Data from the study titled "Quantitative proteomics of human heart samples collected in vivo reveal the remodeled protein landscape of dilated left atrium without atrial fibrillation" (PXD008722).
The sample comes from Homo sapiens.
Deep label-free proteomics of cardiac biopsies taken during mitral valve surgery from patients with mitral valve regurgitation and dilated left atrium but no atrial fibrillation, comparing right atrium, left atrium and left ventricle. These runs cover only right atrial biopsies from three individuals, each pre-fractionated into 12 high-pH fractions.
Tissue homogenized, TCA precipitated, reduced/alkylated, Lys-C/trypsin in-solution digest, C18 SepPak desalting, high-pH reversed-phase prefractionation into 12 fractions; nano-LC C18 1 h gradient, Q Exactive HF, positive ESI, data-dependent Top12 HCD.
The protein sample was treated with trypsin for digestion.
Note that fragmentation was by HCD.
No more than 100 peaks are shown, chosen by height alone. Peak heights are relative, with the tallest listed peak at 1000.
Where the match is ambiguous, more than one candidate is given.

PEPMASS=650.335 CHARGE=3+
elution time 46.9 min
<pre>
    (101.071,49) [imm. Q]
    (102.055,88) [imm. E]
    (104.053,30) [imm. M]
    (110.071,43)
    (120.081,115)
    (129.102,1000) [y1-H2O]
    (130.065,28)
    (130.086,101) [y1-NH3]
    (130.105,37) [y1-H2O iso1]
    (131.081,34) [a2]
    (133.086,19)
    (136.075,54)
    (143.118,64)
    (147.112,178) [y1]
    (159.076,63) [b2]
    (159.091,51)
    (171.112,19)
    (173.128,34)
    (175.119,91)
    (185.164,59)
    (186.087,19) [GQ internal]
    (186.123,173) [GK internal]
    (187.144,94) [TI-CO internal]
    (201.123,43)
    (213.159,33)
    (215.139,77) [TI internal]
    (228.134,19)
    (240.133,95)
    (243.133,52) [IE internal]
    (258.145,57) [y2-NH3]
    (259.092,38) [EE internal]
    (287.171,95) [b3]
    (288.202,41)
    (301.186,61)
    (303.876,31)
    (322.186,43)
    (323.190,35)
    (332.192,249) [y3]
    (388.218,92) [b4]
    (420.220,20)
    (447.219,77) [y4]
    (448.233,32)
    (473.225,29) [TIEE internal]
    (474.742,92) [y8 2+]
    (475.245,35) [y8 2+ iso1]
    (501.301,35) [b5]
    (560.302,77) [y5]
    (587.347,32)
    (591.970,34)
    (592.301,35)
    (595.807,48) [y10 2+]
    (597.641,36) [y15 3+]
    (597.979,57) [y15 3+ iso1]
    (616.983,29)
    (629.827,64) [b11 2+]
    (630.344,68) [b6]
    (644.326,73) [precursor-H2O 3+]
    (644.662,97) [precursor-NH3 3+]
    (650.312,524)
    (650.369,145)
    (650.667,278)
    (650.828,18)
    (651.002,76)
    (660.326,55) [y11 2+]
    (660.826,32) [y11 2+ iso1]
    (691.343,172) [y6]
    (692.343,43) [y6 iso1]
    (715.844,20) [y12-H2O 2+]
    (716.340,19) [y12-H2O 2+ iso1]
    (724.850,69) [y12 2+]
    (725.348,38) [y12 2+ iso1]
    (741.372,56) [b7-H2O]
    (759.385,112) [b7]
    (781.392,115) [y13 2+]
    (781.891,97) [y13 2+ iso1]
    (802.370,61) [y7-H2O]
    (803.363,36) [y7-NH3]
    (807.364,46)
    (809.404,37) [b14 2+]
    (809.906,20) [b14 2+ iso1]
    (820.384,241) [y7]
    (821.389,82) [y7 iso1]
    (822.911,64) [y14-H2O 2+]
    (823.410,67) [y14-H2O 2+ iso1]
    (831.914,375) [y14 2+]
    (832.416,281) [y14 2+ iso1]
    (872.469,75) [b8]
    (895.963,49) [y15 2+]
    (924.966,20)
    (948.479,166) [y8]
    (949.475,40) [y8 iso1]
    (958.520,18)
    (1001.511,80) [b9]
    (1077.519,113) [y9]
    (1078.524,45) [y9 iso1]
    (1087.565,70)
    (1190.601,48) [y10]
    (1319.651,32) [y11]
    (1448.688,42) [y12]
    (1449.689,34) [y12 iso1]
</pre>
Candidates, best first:
* TGKTIEELEKEMLN[Deamidated]GQK, probability 99%
PTMs: deamidation on N14
Molecular formula: C82H141N21O31S
Calculated monoisotopic mass: 1947.9823 Da
Intensity explained: 72%
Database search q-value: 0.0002
From protein: Glycerol-3-phosphate dehydrogenase 1-like protein (GPD1L, Q8N335)
Precursor neutral mass: 1947.983 Da
Order not shown by the fragments: T1-G2, G15-Q16